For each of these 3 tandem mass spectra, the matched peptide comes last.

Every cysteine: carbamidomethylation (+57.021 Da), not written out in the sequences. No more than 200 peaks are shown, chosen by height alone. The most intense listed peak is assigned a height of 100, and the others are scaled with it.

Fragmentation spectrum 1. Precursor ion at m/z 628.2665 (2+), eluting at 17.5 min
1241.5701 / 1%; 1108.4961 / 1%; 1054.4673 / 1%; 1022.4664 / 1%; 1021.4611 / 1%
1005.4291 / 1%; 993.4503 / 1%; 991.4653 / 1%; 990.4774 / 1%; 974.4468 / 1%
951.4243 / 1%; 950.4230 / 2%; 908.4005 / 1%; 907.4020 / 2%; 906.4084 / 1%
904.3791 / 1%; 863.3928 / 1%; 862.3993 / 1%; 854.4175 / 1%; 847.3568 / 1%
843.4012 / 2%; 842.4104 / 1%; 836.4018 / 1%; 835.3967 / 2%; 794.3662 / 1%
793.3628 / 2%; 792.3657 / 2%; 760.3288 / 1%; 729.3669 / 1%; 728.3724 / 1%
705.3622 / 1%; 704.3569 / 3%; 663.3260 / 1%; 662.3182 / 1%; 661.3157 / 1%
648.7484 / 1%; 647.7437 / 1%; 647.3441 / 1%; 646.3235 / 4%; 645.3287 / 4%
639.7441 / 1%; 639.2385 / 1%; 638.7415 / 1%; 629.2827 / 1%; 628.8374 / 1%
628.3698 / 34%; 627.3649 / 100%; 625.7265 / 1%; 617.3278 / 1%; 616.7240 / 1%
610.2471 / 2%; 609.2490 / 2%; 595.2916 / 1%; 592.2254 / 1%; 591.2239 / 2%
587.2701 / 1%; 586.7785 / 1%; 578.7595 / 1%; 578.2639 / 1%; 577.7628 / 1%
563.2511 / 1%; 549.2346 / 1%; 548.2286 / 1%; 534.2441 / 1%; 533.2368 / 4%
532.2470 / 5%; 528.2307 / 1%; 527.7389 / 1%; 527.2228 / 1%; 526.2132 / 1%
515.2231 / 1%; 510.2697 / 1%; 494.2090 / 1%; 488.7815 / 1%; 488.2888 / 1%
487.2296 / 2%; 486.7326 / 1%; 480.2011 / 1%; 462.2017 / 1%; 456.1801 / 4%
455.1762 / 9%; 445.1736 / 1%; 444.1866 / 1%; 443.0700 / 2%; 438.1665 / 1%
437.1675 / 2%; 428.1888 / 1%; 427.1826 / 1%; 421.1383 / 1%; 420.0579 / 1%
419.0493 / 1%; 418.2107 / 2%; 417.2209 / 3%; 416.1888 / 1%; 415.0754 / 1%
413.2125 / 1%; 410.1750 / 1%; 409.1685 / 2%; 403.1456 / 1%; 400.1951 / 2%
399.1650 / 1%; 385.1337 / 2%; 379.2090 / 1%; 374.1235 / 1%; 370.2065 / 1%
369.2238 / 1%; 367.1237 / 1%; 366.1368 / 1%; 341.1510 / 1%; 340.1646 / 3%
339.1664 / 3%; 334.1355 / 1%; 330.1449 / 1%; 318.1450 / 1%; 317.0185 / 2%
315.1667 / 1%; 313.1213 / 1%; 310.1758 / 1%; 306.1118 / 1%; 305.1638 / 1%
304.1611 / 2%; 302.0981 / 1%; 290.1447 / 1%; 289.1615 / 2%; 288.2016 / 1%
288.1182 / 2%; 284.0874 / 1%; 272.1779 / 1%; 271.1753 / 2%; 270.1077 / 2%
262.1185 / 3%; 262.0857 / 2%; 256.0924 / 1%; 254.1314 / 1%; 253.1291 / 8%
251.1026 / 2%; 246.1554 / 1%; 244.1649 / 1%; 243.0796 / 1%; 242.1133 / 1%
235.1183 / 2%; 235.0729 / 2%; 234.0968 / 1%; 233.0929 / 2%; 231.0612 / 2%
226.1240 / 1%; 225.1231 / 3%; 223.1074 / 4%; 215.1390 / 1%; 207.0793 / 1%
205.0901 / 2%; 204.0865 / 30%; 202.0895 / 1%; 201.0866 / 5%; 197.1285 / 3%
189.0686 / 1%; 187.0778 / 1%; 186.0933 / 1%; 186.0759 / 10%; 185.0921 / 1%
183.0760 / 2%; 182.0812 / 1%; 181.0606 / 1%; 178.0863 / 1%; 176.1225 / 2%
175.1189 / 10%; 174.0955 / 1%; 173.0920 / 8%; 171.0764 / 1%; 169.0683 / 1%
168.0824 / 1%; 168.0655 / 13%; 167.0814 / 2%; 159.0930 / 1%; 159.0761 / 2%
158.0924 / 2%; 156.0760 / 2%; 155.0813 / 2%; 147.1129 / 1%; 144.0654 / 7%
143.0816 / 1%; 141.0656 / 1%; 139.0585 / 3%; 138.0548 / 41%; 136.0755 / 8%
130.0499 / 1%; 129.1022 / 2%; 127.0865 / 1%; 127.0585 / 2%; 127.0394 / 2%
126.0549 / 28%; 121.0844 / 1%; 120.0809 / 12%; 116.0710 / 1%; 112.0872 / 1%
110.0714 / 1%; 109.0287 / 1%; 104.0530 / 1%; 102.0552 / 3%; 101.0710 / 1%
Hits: {"M[Oxidation]SADMSEIEAR": "90%"}
Backbone bonds with an ion: 8 of 10
From protein: Mitogen-activated protein kinase kinase kinase 7 (MAP3K7, O43318)
Taxon: Homo sapiens
Neutral mass: 1254.518 Da
Ions assigned: 175.1189 y1, 246.1554 y2, 617.3278 y5, 704.3569 y6, 835.3967 y7, 950.4230 y8, 1021.4611 y9, 1108.4961 y10, 235.0729 b2, 306.1118 b3, 421.1383 b4, 158.0924 y1-NH3, 171.0764 b2-CH4SO, 242.1133 b3-CH4SO, 207.0793 a2, 102.0552 E immonium, 104.0530 M immonium, 112.0872 R-NH3 immonium, 176.1225 y1 iso1, 705.3622 y6 iso1, 836.4018 y7 iso1, 951.4243 y8 iso1, 1022.4664 y9 iso1

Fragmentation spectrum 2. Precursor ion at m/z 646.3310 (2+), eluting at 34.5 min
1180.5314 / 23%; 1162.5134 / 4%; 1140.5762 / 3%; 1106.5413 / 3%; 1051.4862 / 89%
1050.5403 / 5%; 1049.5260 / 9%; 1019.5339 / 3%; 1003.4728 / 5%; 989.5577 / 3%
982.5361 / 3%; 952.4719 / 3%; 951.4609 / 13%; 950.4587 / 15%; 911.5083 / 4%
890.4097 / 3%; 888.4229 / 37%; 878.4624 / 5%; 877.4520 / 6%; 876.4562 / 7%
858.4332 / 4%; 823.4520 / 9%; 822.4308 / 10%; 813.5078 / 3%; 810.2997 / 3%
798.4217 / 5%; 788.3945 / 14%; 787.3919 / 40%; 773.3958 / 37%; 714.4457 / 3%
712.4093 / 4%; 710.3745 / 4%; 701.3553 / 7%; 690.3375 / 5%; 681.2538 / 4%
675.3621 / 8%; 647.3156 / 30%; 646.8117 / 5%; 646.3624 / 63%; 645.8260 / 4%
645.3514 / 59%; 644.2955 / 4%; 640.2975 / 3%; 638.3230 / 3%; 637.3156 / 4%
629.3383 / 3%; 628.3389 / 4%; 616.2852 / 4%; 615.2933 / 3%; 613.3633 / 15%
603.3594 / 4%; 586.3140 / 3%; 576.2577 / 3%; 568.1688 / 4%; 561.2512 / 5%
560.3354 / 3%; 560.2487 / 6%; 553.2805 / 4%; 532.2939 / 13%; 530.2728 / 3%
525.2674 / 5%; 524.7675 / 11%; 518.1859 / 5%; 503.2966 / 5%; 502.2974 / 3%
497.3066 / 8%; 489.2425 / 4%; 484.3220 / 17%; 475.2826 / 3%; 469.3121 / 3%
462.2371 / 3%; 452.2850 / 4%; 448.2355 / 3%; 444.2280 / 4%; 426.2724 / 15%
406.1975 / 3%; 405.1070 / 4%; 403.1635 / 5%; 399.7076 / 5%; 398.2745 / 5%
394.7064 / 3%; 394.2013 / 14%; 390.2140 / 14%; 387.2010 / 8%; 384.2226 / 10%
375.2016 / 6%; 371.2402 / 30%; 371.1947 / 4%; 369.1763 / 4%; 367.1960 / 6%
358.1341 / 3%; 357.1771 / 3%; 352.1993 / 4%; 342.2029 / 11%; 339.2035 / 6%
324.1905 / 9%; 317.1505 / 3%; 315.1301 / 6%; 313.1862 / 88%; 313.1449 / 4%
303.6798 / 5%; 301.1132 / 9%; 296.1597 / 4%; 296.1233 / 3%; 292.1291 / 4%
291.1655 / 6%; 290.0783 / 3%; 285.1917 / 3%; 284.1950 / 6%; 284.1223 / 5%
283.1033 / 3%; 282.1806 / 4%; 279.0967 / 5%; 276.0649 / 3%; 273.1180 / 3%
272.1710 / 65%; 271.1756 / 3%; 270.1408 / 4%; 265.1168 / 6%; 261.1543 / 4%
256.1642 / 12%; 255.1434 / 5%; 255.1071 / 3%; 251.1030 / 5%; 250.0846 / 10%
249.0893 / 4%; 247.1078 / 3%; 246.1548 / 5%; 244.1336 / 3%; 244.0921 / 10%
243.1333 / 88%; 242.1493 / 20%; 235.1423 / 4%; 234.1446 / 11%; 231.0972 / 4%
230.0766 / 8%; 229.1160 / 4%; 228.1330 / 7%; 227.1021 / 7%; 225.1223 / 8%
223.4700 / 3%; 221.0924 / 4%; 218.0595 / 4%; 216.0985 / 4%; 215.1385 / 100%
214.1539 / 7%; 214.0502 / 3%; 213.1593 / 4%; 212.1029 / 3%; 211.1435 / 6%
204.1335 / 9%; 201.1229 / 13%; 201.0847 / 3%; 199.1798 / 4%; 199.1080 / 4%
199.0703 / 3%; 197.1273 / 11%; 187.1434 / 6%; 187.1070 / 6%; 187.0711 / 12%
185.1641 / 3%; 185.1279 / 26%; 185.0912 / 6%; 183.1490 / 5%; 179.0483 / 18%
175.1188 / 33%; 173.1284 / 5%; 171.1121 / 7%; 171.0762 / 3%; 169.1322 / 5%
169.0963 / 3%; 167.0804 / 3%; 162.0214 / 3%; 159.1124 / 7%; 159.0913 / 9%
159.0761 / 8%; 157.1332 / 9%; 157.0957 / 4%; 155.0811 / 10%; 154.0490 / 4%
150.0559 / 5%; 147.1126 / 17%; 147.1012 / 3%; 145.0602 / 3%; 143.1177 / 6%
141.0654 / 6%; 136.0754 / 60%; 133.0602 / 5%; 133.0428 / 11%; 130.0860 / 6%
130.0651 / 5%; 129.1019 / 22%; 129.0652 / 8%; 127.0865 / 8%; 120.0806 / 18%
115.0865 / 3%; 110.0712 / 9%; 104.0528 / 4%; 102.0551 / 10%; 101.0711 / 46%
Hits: {"EIVYPSIDEAR": "99%"}
Backbone bonds with an ion: 7 of 10
From protein: Phosphatidylinositol-3-phosphate phosphatase MTMR1 (MTMR1, Q13613)
Taxon: Homo sapiens
Neutral mass: 1290.647 Da
Ions assigned: 175.1188 y1, 246.1548 y2, 375.2016 y3, 690.3375 y6, 787.3919 y7, 394.2013 y7²⁺, 950.4587 y8, 1049.5260 y9, 243.1333 b2, 342.2029 b3, 225.1223 b2-H2O, 324.1905 b3-H2O, 102.0551 a1, 215.1385 a2, 637.3156 p-H2O²⁺, 136.0754 Y immonium, 394.7064 y7²⁺ iso1, 788.3945 y7 iso1, 951.4609 y8 iso1, 952.4719 y8 iso2

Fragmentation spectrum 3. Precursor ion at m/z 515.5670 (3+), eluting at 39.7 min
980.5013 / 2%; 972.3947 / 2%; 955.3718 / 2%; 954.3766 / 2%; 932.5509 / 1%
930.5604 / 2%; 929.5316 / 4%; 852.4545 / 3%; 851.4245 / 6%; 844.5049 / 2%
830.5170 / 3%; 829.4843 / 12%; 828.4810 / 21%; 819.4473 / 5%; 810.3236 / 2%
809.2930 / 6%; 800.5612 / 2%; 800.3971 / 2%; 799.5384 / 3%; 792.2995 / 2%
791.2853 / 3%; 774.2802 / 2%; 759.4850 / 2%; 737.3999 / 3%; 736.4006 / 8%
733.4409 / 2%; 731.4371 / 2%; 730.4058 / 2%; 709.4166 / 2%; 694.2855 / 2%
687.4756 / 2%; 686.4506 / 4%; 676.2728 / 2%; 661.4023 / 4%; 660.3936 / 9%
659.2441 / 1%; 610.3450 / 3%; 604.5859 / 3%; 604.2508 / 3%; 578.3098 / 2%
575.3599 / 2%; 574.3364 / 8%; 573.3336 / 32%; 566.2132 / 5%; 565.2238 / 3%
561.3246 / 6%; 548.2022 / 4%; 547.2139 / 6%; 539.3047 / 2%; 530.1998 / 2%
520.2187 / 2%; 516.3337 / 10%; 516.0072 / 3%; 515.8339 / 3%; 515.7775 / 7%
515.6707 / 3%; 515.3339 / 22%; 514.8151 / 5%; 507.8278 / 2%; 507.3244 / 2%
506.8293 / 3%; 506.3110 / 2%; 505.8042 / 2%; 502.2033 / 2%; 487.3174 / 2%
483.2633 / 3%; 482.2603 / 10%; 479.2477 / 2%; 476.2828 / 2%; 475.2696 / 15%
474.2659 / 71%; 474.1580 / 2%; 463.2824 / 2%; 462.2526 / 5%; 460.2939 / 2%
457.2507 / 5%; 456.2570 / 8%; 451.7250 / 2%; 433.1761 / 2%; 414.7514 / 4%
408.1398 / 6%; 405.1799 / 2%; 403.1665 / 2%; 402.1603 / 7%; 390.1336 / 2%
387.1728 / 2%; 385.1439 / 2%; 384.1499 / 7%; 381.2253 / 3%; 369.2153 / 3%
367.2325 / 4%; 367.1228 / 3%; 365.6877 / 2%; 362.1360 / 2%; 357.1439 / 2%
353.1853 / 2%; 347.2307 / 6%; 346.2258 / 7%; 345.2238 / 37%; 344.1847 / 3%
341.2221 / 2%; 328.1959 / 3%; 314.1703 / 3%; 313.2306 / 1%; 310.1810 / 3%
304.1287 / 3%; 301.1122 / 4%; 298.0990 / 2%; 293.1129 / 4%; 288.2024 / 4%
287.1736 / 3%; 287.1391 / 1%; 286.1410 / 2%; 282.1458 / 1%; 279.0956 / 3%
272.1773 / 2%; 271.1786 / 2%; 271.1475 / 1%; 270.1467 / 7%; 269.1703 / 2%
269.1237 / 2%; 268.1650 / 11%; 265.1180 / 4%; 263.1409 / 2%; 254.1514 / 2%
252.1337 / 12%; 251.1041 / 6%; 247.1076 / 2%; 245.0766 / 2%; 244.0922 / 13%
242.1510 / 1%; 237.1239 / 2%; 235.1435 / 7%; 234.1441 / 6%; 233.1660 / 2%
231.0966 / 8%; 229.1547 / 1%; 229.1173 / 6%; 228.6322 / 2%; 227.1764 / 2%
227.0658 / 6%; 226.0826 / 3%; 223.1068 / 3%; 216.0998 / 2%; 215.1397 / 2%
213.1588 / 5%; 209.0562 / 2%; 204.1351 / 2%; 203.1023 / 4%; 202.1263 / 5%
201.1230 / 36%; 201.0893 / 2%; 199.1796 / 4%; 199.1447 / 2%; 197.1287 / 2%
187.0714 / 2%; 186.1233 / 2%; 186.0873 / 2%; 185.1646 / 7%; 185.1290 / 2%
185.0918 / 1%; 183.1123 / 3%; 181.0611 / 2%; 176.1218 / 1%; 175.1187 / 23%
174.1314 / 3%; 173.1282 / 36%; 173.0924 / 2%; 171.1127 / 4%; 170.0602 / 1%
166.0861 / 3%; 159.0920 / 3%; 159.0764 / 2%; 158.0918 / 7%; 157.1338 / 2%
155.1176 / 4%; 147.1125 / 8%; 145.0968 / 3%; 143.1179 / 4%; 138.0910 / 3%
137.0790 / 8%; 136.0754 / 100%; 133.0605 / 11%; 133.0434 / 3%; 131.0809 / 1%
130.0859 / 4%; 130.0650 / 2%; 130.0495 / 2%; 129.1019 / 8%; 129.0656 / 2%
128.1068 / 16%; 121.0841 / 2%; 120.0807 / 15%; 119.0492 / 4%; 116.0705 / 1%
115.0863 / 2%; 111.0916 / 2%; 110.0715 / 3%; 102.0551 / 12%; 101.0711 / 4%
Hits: {"DQGTYEDYVEGLR": "99%"}
Backbone bonds with an ion: 11 of 12
From protein: Myosin light polypeptide 6 (MYL6, P60660)
Taxon: Homo sapiens
Neutral mass: 1543.679 Da
Ions assigned: 175.1187 y1, 288.2024 y2, 345.2238 y3, 474.2659 y4, 573.3336 y5, 287.1736 y5²⁺, 736.4006 y6, 851.4245 y7, 244.0922 b2, 301.1122 b3, 402.1603 b4, 565.2238 b5, 809.2930 b7, 158.0918 y1-NH3, 271.1786 y2-NH3, 328.1959 y3-NH3, 456.2570 y4-H2O, 228.6322 y4-H2O²⁺, 226.0826 b2-H2O, 227.0658 b2-NH3, 384.1499 b4-H2O, 547.2139 b5-H2O, 548.2022 b5-NH3, 791.2853 b7-H2O, 216.0998 a2, 131.0809 internal GT-CO, 143.1179 internal GL-CO, 159.0764 internal GT, 171.1127 internal GL, 186.0873 internal QG, 187.0714 internal EG, 201.1230 internal VE-CO, 229.1173 internal VE, 235.1435 internal YV-CO, 237.1239 internal TY-CO, 245.0766 internal ED, 247.1076 internal TY-H2O, 251.1041 internal DY-CO, 263.1409 internal YV, 265.1180 internal TY, 279.0956 internal DY, 286.1410 internal VEG, 293.1129 internal YE, 408.1398 internal YED, 101.0711 Q immonium, 102.0551 E immonium, 136.0754 Y immonium, 137.0790 Y immonium iso1, 176.1218 y1 iso1, 202.1263 internal VE-CO iso1, 346.2258 y3 iso1, 403.1665 b4 iso1, 475.2696 y4 iso1, 574.3364 y5 iso1, 737.3999 y6 iso1

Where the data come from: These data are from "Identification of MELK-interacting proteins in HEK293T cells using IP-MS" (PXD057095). Source organism: Homo sapiens. The study looks for actin-binding proteins that interact with the kinase MELK, which supports coronavirus infection by stabilising the actin cytoskeleton. HEK293T cells were transfected with FLAG-tagged MELK or an empty vector, and anti-FLAG co-immunoprecipitates were identified by mass spectrometry. The sample: strain: HEK293T; material: cell lysate; extract: anti-FLAG immunoprecipitate, 3×FLAG peptide eluate; time: 48 h after transfection. The digestion used trypsin. Note that the data were acquired on Q Exactive HF with HCD fragmentation.